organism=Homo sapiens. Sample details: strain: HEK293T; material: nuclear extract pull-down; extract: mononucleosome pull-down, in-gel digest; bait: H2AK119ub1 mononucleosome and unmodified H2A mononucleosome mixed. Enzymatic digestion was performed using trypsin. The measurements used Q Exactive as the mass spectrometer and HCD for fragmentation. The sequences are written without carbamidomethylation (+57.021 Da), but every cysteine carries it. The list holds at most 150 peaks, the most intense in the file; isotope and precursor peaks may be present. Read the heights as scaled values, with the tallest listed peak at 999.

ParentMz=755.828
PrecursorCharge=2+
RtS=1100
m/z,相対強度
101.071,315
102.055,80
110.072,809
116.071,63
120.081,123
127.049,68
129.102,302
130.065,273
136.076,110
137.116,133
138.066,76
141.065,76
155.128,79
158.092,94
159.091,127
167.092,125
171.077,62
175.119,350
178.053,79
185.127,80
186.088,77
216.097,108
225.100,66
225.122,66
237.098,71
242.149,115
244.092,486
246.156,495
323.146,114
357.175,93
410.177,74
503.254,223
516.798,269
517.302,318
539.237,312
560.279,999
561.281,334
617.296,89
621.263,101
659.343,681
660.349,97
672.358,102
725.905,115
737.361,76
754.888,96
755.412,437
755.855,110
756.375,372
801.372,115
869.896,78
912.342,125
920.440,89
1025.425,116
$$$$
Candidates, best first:
* NEIEIEEDHCGR[+10.0083] (confidence 99%)
Modifications: a heavy SILAC label on R12
Theoretical neutral mass: 1509.6393 Da
Share of listed intensity explained: 23%
Bond coverage: 7 of 11
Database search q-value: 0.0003
Taxon: Homo sapiens
Peak assignments: 185.127 [y1]; 242.149 [y2]; 539.237 [y4]; 912.342 [y7]; 1025.425 [y8]; 244.092 [b2]; 357.175 [b3]; 225.122 [y2-NH3]; 216.097 [a2]; 102.055 [imm E]; 110.072 [imm H]